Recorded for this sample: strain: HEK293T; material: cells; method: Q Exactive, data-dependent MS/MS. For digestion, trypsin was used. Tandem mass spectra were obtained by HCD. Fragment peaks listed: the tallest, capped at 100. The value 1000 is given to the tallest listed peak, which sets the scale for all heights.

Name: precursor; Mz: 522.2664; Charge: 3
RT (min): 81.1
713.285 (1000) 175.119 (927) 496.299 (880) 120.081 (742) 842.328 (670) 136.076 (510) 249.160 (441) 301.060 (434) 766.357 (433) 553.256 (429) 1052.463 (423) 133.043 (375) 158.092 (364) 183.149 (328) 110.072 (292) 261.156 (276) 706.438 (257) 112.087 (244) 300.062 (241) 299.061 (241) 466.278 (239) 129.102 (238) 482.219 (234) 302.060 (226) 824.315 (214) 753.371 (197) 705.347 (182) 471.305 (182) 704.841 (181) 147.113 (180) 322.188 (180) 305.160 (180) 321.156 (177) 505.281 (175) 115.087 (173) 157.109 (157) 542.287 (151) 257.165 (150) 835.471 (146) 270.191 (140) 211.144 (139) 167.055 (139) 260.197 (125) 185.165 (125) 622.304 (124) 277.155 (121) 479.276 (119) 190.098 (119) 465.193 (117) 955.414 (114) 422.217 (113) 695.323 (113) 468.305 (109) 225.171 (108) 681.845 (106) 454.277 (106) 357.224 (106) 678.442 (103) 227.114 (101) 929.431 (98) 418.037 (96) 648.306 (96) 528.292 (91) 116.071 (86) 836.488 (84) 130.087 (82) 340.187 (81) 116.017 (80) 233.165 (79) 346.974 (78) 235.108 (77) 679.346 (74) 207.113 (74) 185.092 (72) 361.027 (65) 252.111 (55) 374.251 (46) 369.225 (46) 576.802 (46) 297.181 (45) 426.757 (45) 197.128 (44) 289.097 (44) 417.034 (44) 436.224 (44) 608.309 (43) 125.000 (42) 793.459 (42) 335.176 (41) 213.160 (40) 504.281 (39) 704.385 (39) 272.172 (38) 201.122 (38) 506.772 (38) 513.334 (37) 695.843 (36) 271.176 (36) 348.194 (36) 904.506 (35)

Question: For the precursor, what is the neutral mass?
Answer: M = (m/z − 1.00728) × 3 = 1563.777 Da.

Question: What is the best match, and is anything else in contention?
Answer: RLSRPLEC(+57.02)AC(+57.02)FR, 0.99

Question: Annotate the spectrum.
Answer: 175.119 y(1), 322.188 y(2), 482.219 y(3), 553.256 y(4), 713.285 y(5), 842.328 y(6), 955.414 y(7), 1052.463 y(8), 648.306 y(10)²⁺, 704.841 y(11)²⁺, 270.191 b(2), 357.224 b(3), 513.334 b(4), 257.165 b(4)²⁺, 426.757 b(7)²⁺, 506.772 b(8)²⁺, 542.287 b(9)²⁺, 622.304 b(10)²⁺, 695.843 b(11)²⁺, 157.109 y(1)-H2O, 158.092 y(1)-NH3, 305.160 y(2)-NH3, 465.193 y(3)-NH3, 824.315 y(6)-H2O, 496.299 b(4)-NH3, 297.181 b(5)-NH3²⁺, 706.438 b(6)-NH3, 835.471 b(7)-NH3, 183.149 internal PL-CO, 201.122 internal LS, 211.144 internal PL, 340.187 internal PLE, 454.277 internal LSRP, 112.087 immonium R-NH3, 120.081 immonium F, 133.043 immonium C(cam), 705.347 y(11)²⁺ isotope

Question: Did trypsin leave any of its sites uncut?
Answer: It contains 1, located after R1.

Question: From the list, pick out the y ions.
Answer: y1, y2, y3, y4, y5, y6, y7, y8, y10 and y11.